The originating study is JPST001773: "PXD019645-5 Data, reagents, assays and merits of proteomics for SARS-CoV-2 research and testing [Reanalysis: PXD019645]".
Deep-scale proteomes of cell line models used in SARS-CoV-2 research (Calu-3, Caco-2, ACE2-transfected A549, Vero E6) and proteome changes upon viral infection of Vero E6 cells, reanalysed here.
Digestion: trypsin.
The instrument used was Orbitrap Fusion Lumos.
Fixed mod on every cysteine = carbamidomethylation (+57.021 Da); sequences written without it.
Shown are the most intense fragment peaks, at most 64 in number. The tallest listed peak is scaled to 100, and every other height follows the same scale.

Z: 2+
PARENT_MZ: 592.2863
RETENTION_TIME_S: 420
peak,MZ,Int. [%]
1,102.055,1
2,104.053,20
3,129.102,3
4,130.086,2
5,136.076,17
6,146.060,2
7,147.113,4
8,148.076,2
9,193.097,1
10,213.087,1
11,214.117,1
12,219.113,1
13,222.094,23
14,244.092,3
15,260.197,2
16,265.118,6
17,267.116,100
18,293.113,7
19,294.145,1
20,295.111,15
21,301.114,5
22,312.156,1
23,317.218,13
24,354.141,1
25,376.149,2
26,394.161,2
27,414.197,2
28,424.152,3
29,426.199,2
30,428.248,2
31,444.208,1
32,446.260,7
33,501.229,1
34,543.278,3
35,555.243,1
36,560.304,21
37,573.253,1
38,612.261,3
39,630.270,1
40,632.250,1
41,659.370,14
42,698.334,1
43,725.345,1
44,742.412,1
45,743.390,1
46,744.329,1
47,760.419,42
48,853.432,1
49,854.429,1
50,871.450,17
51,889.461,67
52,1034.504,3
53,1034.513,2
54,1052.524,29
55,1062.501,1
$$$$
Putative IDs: {"FM[Oxidation]EENEKLK": "95%"}
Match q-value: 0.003 | Observed mass: 1182.558 Da
Annotated peaks:
  102.06 Imm-E
  104.05 Imm-M
  129.10 y1-H2O
  130.09 y1-NH3
  147.11 y1
  244.09 int EN
  260.20 y2
  267.12 a2
  295.11 b2
  424.15 b3
  501.23 int ENEK
  742.41 y6-H2O
  743.39 y6-NH3
  760.42 y6
  871.45 y7-H2O
  889.46 y7